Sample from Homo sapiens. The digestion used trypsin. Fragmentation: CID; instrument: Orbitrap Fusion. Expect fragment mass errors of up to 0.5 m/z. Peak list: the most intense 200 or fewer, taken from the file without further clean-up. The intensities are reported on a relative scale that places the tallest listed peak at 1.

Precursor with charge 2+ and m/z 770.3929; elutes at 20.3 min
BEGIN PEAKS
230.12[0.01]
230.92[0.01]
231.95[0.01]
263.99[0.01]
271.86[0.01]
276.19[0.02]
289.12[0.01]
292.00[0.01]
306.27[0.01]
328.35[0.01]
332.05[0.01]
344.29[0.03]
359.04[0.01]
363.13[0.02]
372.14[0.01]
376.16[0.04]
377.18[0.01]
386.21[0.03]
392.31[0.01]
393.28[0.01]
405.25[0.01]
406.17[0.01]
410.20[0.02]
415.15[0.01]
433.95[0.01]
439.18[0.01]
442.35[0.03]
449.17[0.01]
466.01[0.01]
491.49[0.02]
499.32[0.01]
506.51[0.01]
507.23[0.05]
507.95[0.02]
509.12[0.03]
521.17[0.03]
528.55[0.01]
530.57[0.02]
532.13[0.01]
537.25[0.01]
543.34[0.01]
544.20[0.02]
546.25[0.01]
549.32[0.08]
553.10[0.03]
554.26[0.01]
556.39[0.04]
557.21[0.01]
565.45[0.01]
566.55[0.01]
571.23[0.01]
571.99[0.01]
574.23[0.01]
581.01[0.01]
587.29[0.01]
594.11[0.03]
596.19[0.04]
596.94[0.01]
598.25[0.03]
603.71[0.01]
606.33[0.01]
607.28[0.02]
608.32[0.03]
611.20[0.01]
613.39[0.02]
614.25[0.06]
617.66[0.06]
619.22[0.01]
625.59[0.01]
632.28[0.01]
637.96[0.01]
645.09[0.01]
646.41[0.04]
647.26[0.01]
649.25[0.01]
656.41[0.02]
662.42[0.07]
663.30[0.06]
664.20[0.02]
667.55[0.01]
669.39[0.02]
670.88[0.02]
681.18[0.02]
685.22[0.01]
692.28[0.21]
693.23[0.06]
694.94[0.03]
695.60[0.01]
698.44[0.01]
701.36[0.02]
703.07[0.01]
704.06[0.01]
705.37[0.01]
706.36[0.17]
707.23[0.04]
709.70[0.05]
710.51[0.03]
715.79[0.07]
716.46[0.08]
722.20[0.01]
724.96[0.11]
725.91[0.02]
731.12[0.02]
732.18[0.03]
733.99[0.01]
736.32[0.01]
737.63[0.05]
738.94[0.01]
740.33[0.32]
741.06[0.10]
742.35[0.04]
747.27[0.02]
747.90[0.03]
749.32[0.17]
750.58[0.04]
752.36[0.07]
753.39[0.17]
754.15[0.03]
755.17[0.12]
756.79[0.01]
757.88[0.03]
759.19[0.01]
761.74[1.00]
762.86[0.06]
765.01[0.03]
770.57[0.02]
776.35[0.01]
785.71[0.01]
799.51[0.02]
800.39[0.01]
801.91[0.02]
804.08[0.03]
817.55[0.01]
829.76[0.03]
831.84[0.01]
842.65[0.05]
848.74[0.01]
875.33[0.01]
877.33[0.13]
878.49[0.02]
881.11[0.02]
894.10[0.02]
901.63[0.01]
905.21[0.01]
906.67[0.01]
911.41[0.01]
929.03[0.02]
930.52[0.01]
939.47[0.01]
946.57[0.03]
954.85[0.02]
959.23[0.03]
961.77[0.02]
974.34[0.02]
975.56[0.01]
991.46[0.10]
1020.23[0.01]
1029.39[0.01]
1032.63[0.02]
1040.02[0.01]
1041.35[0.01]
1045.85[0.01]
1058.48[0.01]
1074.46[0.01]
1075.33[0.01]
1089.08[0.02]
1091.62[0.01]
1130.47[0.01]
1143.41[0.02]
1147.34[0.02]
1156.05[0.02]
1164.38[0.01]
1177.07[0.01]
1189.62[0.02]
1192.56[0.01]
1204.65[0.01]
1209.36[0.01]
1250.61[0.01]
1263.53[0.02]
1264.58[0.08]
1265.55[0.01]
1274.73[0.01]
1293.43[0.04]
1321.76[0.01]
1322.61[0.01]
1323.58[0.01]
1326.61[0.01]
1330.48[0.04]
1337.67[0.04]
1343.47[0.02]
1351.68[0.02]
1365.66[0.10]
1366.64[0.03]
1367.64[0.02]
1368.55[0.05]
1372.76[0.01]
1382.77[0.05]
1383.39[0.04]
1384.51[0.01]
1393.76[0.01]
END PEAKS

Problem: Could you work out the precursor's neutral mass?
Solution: Take the m/z, subtract 1.00728, multiply what remains by 2, and you get 1538.771 Da.

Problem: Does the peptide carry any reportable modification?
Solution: Yes. Mods: a TMT 6/10/11-plex tag on the N-terminus and carbamidomethylation on C8.

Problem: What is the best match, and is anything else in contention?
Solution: (tmt)-YRNPVSQC(cam)MR
ID confidence: very high
Other contenders: -

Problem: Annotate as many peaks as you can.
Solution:
594.11	y4+
877.33	y7+
991.46	y8+
549.32	b2+
946.57	b6+
1365.66	b9+
974.34	y8-NH3+
646.41	b3-NH3+
742.35	b4-H2O+
1337.67	a9+
761.74	parent-H2O++
647.26	b3-NH3+ 13C
878.49	y7+ 13C
1366.64	b9+ 13C

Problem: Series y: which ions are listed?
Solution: y4, y7 and y8.

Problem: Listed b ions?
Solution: b2, b6 and b9.